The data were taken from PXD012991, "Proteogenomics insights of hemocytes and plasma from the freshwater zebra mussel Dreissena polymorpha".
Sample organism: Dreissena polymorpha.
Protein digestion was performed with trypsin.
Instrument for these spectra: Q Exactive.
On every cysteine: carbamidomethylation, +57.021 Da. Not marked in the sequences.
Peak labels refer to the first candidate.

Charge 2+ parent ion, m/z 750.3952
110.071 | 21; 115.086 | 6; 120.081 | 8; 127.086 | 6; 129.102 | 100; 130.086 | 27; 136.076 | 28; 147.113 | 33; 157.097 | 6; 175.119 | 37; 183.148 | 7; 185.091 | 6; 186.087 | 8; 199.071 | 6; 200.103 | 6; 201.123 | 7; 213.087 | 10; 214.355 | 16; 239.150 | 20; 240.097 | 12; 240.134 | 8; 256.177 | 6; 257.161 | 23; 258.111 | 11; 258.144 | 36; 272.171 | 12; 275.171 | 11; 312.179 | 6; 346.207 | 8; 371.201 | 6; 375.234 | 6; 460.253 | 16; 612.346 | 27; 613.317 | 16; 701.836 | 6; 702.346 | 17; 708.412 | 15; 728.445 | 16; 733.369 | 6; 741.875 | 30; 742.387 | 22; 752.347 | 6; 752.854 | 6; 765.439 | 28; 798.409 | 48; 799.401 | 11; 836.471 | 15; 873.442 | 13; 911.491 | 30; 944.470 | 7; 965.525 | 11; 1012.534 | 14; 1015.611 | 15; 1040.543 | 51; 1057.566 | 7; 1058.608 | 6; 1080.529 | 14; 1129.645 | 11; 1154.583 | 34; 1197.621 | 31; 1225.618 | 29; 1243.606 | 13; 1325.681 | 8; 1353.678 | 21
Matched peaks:
y1-H2O	129.102
b9	1040.543
b7	798.409
y2-NH3	258.144
b10	1154.583
y1	147.113
a11	1197.621
prec-NH3^2+	741.875
b8	911.491
b11	1225.618
b5	612.346
y1-NH3	130.086
y2-H2O	257.161
b12	1353.678
b2-NH3	239.150
b11^2+	613.317
y4	460.253
y2	275.171
QG internal	186.087
y3	346.207
a12	1325.681
b2	256.177
b3	371.201
AQ internal	200.103
Proposed peptides:
* VRDLQGELENAQK (high)
Modifications: none
Elemental formula: C62H106N20O23
Calculated monoisotopic mass: 1498.7740 Da
Share of listed intensity explained: 57%
Cleavages seen: 9 of 12
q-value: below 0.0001
Order not fixed by the main ion series: V1-R2, L4-Q5, G6-E7
Probably mixed in: QEYDEAGPSIVHR/2 at m/z 750.86, with y1 175.119, b2 258.111, y2 312.179, y6 708.412, y7 765.439, y8 836.471, y11 1243.606